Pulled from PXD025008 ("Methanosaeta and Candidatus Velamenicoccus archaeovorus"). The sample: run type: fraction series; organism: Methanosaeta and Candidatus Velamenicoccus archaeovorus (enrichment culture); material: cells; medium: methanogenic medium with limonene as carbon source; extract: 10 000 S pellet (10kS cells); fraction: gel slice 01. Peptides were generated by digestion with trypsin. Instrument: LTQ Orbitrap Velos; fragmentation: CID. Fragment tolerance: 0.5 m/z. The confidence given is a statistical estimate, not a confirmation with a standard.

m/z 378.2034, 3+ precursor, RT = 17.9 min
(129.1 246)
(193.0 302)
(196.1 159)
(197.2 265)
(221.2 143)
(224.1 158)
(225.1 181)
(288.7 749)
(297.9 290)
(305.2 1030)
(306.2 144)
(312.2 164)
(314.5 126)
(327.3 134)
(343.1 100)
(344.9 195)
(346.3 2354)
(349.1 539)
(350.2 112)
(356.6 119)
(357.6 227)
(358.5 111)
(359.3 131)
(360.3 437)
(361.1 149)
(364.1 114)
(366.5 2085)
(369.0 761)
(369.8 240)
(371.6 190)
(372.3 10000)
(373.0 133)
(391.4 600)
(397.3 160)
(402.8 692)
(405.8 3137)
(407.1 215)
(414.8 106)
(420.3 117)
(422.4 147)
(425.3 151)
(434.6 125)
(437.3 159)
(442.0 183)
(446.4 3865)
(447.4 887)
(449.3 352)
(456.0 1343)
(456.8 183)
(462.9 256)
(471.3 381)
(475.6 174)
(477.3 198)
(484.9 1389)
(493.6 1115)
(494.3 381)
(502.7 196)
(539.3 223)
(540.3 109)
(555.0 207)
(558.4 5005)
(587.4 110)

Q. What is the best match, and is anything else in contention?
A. QLSIDRDTGK
Posterior probability: 99%

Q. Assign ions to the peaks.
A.
  305.2 y3
  288.7 y5^2
  346.3 y6^2
  402.8 y7^2
  446.4 y8^2
  493.6 b9^2
  129.1 y1-H2O
  539.3 b5-H2O
  405.8 b7-H2O^2
  484.9 b9-H2O^2
  372.3 prec-H2O^3

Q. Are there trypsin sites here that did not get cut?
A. Missed cleavage count: 1; located after R6.

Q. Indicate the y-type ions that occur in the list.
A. y3, y5, y6, y7 and y8.